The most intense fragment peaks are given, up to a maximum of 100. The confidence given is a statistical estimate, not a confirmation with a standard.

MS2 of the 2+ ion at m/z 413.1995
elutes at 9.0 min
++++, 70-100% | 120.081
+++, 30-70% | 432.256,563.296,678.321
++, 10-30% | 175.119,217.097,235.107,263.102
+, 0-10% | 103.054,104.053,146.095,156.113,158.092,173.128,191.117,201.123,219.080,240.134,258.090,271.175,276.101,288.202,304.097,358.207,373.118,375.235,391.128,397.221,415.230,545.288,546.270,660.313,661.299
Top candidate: FDMGSLR (very strong, 99%)
Modifications: none
Calculated monoisotopic mass: 824.3851 Da
Error: -0.8 ppm
Matched intensity: 92%
Cleavages seen: 6 of 6
Order not fixed by the main ion series: none
Matched peaks: immonium F = 120.081 | y5 = 563.296 | y6 = 678.321 | y4 = 432.256 | a2 = 235.107 | b2 = 263.102 | y1 = 175.119 | immonium M = 104.053 | y6-H2O = 660.313 | y5-NH3 = 546.270 | y3 = 375.235 | y2-NH3 = 271.175 | y4-NH3 = 415.230 | y1-NH3 = 158.092 | int(MGS) = 276.101 | y6-NH3 = 661.299 | y3-NH3 = 358.207 | y2 = 288.202 | int(SL-CO) = 173.128 | int(SL) = 201.123 | int(MGS-H2O) = 258.090 | int(DMG) = 304.097 | int(DMGS) = 391.128 | y5-H2O = 545.288

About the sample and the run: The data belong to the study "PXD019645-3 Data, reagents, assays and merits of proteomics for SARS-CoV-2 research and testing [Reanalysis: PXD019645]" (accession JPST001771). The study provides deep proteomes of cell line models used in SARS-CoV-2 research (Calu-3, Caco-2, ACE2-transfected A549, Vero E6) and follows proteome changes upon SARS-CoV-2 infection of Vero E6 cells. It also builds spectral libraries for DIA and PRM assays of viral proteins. Proteins were proteolysed with trypsin. MS instrument: Orbitrap Fusion Lumos.